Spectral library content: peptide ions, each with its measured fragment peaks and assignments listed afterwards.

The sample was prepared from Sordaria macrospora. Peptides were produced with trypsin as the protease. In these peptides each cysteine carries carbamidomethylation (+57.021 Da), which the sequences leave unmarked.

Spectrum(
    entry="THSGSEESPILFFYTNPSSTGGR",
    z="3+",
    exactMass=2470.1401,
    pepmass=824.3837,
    msms=[(173.051, 27), (175.119, 52, "y1"), (183.149, 79, "PI-CO internal"), (185.165, 39), (211.143, 59, "PI internal"), (213.159, 41), (217.136, 23), (230.078, 25), (233.164, 22, "LF-CO internal"), (239.114, 62, "b2"), (261.160, 36, "LF internal"), (267.148, 34, "FF-CO internal"), (283.143, 41, "FY-CO internal"), (288.202, 37), (289.161, 29, "y3"), (295.143, 35, "FF internal"), (311.138, 24, "FY internal"), (358.133, 26), (390.209, 26, "y4"), (477.240, 46, "y5"), (493.202, 53), (503.774, 54), (513.732, 27), (564.275, 75, "y6"), (599.247, 21, "b6"), (661.326, 999, "y7"), (728.280, 68, "b7"), (758.345, 35, "y8-NH3"), (775.367, 356, "y8"), (796.454, 25), (797.304, 152, "b8-H2O"), (797.882, 26), (815.318, 181, "b8"), (816.307, 80), (859.391, 33, "y9-NH3"), (876.416, 591, "y9"), (894.360, 31, "b9-H2O"), (912.366, 90, "b9"), (997.449, 38), (1007.446, 67, "b10-H2O"), (1022.438, 61), (1025.450, 444, "b10"), (1039.480, 537, "y10"), (1057.480, 23), (1058.002, 58), (1118.605, 34), (1120.533, 35, "b11-H2O"), (1138.538, 455, "b11"), (1152.507, 60), (1169.515, 44, "y11-NH3"), (1186.547, 353, "y11"), (1267.597, 34, "b12-H2O"), (1285.596, 359, "b12"), (1286.621, 214), (1290.693, 72), (1316.600, 51, "y12-NH3"), (1333.614, 203, "y12"), (1361.645, 25), (1432.652, 97), (1446.665, 27), (1447.686, 45), (1466.740, 33), (1927.905, 138), (2242.070, 29)]
)
Confidence: probable

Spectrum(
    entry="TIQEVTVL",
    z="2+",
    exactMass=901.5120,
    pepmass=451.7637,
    msms=[(70.065, 55), (72.081, 884, "V immonium"), (74.061, 63, "a1"), (86.097, 999, "L/I immonium"), (90.055, 133), (101.071, 93, "Q immonium"), (102.055, 22, "E immonium"), (120.081, 56), (126.464, 22), (129.102, 18), (132.102, 741, "y1"), (145.061, 58), (159.077, 21), (159.091, 27), (173.128, 108, "VT-CO internal"), (177.087, 76), (183.113, 27, "VT-H2O internal"), (185.164, 18), (187.144, 254, "a2"), (197.815, 15), (199.180, 121), (199.943, 13), (201.087, 49), (201.123, 126, "VT internal"), (215.139, 101, "b2"), (216.097, 21), (227.175, 84), (231.170, 143, "y2"), (234.110, 14), (242.149, 42, "IQ internal"), (243.134, 26), (258.109, 197, "QE internal"), (272.160, 26), (283.947, 13), (284.160, 22), (294.145, 26), (298.212, 22), (300.155, 13), (312.155, 57), (314.170, 74), (327.676, 26), (339.167, 36, "QEV-H2O internal"), (340.149, 28), (343.196, 128, "b3"), (357.177, 88, "QEV internal"), (371.191, 32, "IQE internal"), (383.227, 17), (397.242, 22), (413.201, 19), (422.200, 78), (423.186, 103), (427.254, 29), (440.214, 165), (441.199, 30), (444.238, 17), (454.229, 24, "b4-H2O"), (458.223, 25, "QEVT internal"), (472.239, 206, "b4"), (489.620, 16), (553.294, 39, "b5-H2O"), (555.274, 56), (571.310, 40, "b5"), (636.335, 32), (654.347, 122, "b6-H2O")]
)
Confidence: secure

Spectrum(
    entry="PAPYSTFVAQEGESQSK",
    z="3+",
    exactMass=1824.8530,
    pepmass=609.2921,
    msms=[(129.102, 94, "y1-H2O"), (136.075, 72, "Y immonium"), (141.102, 94, "a2"), (143.117, 34), (147.113, 59, "y1"), (169.097, 105, "b2"), (181.061, 78), (183.076, 40), (187.071, 71, "EG internal"), (198.087, 53), (200.102, 179, "AQ internal"), (233.128, 118, "PY-CO internal"), (234.145, 148, "y2"), (242.149, 33), (261.123, 118, "PY internal"), (262.086, 69), (301.837, 64), (329.145, 45, "AQE internal"), (345.176, 41, "y3-NH3"), (348.153, 91, "PYS internal"), (353.181, 35), (362.200, 80, "y3"), (401.220, 35, "a4"), (413.179, 32), (423.224, 49), (429.214, 136, "b4"), (431.190, 74), (432.217, 74), (437.699, 109, "y8-H2O^2"), (449.236, 261, "y4"), (498.235, 40, "b5-H2O"), (516.240, 49, "b5"), (545.303, 71), (578.265, 152), (581.272, 122), (596.270, 100, "PYSTF internal"), (599.281, 258, "b6-H2O"), (600.272, 32), (617.293, 188, "b6"), (635.298, 719, "y6"), (659.278, 83), (695.344, 61, "PYSTFV internal"), (722.389, 37), (728.335, 189), (734.368, 135), (736.365, 92), (746.343, 404, "b7-H2O"), (747.333, 32), (764.347, 999), (835.420, 35), (845.422, 36, "b8-H2O"), (847.448, 143), (857.354, 33), (863.433, 162, "b8"), (874.389, 95, "y8-H2O"), (875.370, 324, "y8-NH3"), (885.453, 53), (892.400, 213, "y8"), (928.395, 113), (934.456, 40, "b9"), (956.485, 141), (963.439, 491, "y9"), (975.497, 31), (1062.504, 91, "y10")]
)
Confidence: secure

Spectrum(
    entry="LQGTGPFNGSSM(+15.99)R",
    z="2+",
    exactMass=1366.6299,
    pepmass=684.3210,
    msms=[(97.027, 27), (101.071, 22, "Q immonium"), (110.071, 58), (127.038, 52), (129.102, 62), (131.118, 501), (136.076, 27), (145.049, 115), (155.081, 30, "GP internal"), (163.060, 125), (175.118, 86, "y1"), (186.087, 81, "QG internal"), (198.085, 24), (208.096, 69), (210.105, 26), (214.154, 55, "a2"), (217.133, 54), (225.122, 310, "b2-NH3"), (239.094, 63), (242.149, 584, "b2"), (269.123, 27), (270.107, 22), (299.169, 138, "b3"), (309.117, 52), (327.128, 61), (355.068, 78), (359.028, 142), (382.205, 31, "b4-H2O"), (400.218, 31, "b4"), (409.186, 35, "y3"), (411.234, 23), (417.197, 83), (429.086, 70), (456.202, 97, "y8^2"), (484.715, 66, "y9^2"), (489.241, 165, "y5-CH4SO"), (496.214, 65, "y4"), (553.238, 304, "y5"), (554.741, 37, "y11-H2O^2"), (558.342, 25), (577.768, 29), (586.772, 61), (603.285, 120, "y6-CH4SO"), (618.771, 95, "y12-H2O^2"), (630.826, 33), (634.798, 39), (650.258, 22, "y6-NH3"), (656.263, 51), (667.281, 245, "y6"), (675.317, 23, "precursor-H2O^2"), (814.345, 83, "y7"), (847.401, 356, "y8-CH4SO"), (904.427, 436, "y9-CH4SO"), (911.400, 390, "y8"), (968.418, 516, "y9"), (1005.473, 153, "y10-CH4SO"), (1044.467, 108), (1045.450, 24), (1062.493, 999, "y11-CH4SO"), (1069.474, 133, "y10"), (1108.475, 63, "y11-H2O"), (1125.483, 40), (1126.490, 789, "y11"), (1237.514, 35, "y12-NH3")]
)
Confidence: secure